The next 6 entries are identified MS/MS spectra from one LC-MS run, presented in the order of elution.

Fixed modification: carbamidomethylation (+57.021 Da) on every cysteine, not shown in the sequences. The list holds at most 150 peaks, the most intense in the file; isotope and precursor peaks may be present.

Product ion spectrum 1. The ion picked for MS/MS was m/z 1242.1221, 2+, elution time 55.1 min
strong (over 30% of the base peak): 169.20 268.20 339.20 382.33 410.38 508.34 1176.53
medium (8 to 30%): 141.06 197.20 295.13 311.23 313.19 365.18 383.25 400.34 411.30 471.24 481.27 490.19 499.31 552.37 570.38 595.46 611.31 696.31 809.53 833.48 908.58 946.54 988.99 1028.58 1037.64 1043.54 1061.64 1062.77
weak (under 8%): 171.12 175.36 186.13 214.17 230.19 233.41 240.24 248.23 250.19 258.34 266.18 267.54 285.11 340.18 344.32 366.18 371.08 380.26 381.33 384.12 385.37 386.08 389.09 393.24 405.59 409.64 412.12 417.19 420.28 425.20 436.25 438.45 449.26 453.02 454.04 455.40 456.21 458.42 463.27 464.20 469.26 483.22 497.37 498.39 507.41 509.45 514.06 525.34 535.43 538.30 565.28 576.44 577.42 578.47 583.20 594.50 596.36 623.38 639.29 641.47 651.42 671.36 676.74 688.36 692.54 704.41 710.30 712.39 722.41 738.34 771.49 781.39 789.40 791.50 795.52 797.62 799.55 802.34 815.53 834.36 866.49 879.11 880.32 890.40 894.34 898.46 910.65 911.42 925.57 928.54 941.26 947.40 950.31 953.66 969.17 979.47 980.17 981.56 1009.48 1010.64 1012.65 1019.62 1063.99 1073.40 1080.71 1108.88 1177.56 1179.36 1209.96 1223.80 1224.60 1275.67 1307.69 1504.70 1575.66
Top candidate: APVAAPSQSVATGAVN[Deamidated]DIHTSPYTK (99%)
Elemental formula: C108H171N29O38 | Order not shown by the fragments: A1-P2, G13-A14, T24-K25
Fragment ions: a(2) 141.06; b(2) 169.20; y(2)-18 230.19; a(3) 240.24; y(2) 248.23; b(3)-18 250.19; b(3) 268.20; a(4) 311.23; b(4) 339.20; a(5) 382.33; b(5) 410.38; y(3) 411.30; b(6) 507.41; y(4) 508.34; y(4) M+1 509.45; b(7)-18 576.44; b(7) 594.50; y(5) 595.46; y(5) M+1 596.36; y(6) 696.31; b(8)-18 704.41; b(8) 722.41; b(9)-18 791.50; b(9) 809.53; y(7) 833.48; y(7) M+1 834.36; b(10) 908.58; y(8)-18 928.54; y(8) 946.54; y(8) M+1 947.40; y(19)^2+ or b(21)^2+ 988.99; y(20)^2+ 1037.64; y(9)-18 1043.54; y(9) 1061.64; y(9) M+1 1062.77; b(12) 1080.71; y(10) 1176.53; y(10) M+1 1177.56; y(11) 1275.67; b(15) 1307.69; y(14) 1504.70

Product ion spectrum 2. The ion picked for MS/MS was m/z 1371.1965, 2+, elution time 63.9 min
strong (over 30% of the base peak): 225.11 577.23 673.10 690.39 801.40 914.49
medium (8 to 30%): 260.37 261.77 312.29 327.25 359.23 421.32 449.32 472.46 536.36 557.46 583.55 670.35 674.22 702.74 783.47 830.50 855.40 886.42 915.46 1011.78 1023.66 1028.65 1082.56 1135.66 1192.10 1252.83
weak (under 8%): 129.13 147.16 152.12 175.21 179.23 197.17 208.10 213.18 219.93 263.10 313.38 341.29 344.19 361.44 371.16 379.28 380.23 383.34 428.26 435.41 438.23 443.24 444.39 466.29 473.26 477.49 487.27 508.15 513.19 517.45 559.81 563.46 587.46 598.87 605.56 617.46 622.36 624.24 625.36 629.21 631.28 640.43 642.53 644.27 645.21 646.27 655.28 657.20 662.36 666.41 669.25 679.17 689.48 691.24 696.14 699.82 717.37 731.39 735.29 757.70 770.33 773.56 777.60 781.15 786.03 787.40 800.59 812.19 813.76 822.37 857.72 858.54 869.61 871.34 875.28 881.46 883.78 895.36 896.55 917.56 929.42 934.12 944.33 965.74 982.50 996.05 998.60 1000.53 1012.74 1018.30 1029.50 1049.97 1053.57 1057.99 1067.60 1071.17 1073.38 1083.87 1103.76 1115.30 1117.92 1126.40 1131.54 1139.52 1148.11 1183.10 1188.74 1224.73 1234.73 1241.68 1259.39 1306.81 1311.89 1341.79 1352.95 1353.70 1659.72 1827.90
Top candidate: SHPVDHQLPAGITAECPTQTEIVLK (99%)
Elemental formula: C119H193N33O39S | Peptide ends: one end was not made by the enzyme | Order not shown by the fragments: S1-H2, P3-V4, P9-A10, A14-E15, P17-T18, T20-E21
Fragment ions: y(1)-18 129.13; y(1) 147.16; a(2) 197.17; b(2) 225.11; y(2) 260.37; y(3)-18 341.29; y(3) 359.23; b(4) 421.32; y(4) 472.46; b(5) 536.36; y(5)-18 583.55; b(6)-18 655.28; b(6) 673.10; b(6) M+1 674.22; y(6) 702.74; b(7)-18 783.47; b(7) 801.40; y(7) 830.50; a(8) 886.42; b(8) 914.49; b(8) M+1 915.46; y(9) 1028.65; y(9) M+1 1029.50; b(10) 1082.56; b(21)^2+ 1135.66; b(11) 1139.52; y(10) 1188.74; b(22)^2+ 1192.10; b(12)-18 1234.73; b(12) 1252.83; b(13) 1353.70; y(17) 1827.90

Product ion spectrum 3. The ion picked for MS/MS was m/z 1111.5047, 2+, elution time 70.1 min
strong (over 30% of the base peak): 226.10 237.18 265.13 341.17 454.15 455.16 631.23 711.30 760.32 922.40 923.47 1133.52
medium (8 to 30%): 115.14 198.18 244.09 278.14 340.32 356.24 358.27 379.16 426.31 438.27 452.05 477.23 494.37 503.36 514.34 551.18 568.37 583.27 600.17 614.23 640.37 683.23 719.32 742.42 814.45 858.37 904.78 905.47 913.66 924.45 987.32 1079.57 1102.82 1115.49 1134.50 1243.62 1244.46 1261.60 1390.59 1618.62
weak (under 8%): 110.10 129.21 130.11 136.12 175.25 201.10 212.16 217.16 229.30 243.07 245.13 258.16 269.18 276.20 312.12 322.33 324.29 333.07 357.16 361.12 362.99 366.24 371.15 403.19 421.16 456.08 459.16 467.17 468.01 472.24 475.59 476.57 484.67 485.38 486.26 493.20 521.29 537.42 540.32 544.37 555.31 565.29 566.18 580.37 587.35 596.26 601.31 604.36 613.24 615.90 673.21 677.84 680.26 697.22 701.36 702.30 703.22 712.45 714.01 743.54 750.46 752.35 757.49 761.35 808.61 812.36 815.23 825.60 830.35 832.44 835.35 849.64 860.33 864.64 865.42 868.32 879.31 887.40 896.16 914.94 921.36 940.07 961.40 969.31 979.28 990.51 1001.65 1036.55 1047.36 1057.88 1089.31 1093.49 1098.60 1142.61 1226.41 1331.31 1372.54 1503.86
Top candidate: TYNPQDIEQPLYEHW[Dioxidation]EK (90%)
Elemental formula: C100H140N24O34 | Order not shown by the fragments: T1-Y2, P4-Q5, L11-Y12, E16-K17
Fragment ions: imm(H) 110.10; imm(Y) 136.12; a(2) 237.18; y(2)-18 258.16; b(2) 265.13; y(2) 276.20; b(3)-18 361.12; b(3) 379.16; b(4)-17 459.16; y(3)-17 477.23; y(3) 494.37; b(5) 604.36; y(4)-18 613.24; y(4)-17 614.23; y(4) 631.23; b(6)-18 701.36; b(6) 719.32; y(5) 760.32; y(5) M+1 761.35; b(7)-18 814.45; b(7) 832.44; y(6)-18 905.47; y(14)-18^2+ 913.66; y(14)^2+ 922.40; b(8) 961.40; y(7) 1036.55; parent-18^2+ 1102.82; y(8)-18 1115.49; y(8) 1133.52; y(8) M+1 1134.50; y(9)-18 1243.62; y(9)-17 1244.46; y(9) 1261.60; y(10)-18 1372.54; y(10) 1390.59; y(12) 1618.62

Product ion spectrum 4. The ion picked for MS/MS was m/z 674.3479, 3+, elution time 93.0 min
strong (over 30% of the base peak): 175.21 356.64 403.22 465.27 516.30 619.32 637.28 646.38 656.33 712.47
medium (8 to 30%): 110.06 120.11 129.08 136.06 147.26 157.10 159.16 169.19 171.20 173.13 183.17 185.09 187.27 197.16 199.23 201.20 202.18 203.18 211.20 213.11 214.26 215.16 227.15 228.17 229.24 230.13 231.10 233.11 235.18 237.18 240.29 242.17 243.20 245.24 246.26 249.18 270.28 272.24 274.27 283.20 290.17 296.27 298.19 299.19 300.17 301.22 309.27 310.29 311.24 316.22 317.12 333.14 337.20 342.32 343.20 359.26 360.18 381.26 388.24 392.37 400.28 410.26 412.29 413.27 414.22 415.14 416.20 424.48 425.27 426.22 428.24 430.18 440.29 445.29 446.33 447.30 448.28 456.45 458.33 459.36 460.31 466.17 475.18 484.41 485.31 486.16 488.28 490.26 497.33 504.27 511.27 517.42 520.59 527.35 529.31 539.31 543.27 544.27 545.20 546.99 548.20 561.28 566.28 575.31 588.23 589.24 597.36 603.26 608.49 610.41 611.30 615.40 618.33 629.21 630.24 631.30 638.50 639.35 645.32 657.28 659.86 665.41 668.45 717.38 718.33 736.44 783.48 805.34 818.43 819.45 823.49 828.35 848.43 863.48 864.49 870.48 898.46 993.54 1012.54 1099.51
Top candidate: [Delta:H(2)C(2)]-YFQTAVSVSNDAPVLLDR (85%); alternatively another sequence or form (15%)
Order not shown by the fragments: Y1-F2
Fragment ions: imm(F) 120.11; imm(Y) 136.06; y(1)-18 157.10; y(1) 175.21; y(2) 290.17; b(2) 337.20; y(6)^2+ 356.64; y(3) 403.22; b(3) 465.27; b(3) M+1 466.17; y(4) 516.30; y(4) M+1 517.42; b(4) 566.28; y(5) 615.40; b(5)-18 619.32; b(5) 637.28; b(12)-18^2+ 646.38; y(6) 712.47; b(6) 736.44; y(7) 783.48; b(7) 823.49; y(8) 898.46; y(9) 1012.54; y(10) 1099.51

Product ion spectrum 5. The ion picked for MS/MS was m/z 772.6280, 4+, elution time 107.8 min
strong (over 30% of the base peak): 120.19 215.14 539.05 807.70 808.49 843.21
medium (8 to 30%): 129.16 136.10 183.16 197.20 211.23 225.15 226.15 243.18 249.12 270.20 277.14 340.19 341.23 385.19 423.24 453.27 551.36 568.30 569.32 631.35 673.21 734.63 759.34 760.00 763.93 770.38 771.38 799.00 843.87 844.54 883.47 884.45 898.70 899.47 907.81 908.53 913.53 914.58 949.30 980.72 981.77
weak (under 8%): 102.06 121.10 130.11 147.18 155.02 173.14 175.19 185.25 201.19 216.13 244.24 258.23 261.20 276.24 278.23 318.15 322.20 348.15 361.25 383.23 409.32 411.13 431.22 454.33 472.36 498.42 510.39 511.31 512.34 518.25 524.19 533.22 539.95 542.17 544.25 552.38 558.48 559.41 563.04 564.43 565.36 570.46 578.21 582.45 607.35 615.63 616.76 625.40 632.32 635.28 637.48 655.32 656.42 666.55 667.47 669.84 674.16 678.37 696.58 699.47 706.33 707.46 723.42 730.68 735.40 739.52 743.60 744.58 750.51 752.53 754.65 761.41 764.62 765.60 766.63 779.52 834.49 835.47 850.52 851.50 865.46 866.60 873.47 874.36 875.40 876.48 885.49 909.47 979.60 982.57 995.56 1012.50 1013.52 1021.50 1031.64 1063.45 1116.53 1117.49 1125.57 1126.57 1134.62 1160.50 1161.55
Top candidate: EIPLELDSDLFEAPGDDLHEALDKFEK at M+2 (99%)
Elemental formula: C138H209N31O49 | Order not shown by the fragments: E1-I2, L6-D9, P14-L18, L22-D23, F25-E26
Fragment ions: imm(F) 120.19; y(1)-18 129.16; y(1) 147.18; a(2) 215.14; b(2)-18 225.15; b(2) 243.18; b(3) 340.19; y(3) 423.24; b(4) 453.27; b(4) M+1 454.33; y(14)^3+ 539.05; y(4) 551.36; b(5) 582.45; y(6) 779.52; y(14)^2+ 807.70; y(15)^2+ 843.21; y(7) 850.52; y(16)-18^2+ 898.70; y(16)^2+ 907.81; y(8) 979.60; b(9) 1012.50; y(9) 1116.53; b(10) 1125.57

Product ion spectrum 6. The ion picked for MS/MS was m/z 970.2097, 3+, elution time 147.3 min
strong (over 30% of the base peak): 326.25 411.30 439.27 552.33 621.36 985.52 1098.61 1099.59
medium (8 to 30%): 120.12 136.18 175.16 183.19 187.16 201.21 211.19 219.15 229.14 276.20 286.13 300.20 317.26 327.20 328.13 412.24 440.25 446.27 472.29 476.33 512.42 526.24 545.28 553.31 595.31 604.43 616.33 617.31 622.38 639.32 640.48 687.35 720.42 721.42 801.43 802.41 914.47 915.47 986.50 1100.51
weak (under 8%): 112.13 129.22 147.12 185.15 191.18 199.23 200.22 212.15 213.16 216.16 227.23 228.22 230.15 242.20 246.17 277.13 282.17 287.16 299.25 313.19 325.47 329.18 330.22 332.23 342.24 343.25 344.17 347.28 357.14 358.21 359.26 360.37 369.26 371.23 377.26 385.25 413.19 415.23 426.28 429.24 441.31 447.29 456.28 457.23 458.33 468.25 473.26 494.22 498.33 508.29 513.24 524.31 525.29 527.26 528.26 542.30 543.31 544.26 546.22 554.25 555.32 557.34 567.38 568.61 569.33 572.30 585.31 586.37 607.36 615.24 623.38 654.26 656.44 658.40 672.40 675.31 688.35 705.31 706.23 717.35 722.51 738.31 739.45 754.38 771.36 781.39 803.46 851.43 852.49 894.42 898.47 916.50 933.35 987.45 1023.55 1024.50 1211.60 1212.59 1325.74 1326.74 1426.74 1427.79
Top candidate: [Delta:H(2)C(2)]-IADIISVIDGIAFQTNILALNAAVEAAR (90%)
Order not shown by the fragments: I1-A2, V7-G10, I11-Q14, N16-I17
Fragment ions: a(1) 112.13; imm(F) 120.12; y(1) 175.16; a(2) 183.19; b(2) 211.19; y(2)-17 229.14; y(2) 246.17; y(3)-17 300.20; y(3) 317.26; b(3) 326.25; a(4) 411.30; y(4)-17 429.24; b(4) 439.27; b(4) M+1 440.25; y(4) 446.27; y(4) M+1 447.29; b(10)^2+ 512.42; y(5) 545.28; y(5) M+1 546.22; b(5) 552.33; b(5) M+1 553.31; y(6) 616.33; b(6)-18 621.36; b(6)-18 M+1 622.38; b(6) 639.32; y(7) 687.35; y(7) M+1 688.35; b(7)-18 720.42; b(7)-18 M+1 721.42; y(8) 801.43; y(9) 914.47; y(9) M+1 915.47; y(10) 985.52; b(10) 1023.55; b(10) M+1 1024.50; y(11) 1098.61; y(13) 1325.74; y(14) 1426.74

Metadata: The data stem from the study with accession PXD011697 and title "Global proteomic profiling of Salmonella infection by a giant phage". Experimental condition: organism: Salmonella enterica serovar Typhimurium; material: cells; medium: M9CA medium with glucose. Proteins were digested with trypsin. Recorded on Orbitrap Fusion Lumos. MS2 resolution: low (0.5 m/z tolerance).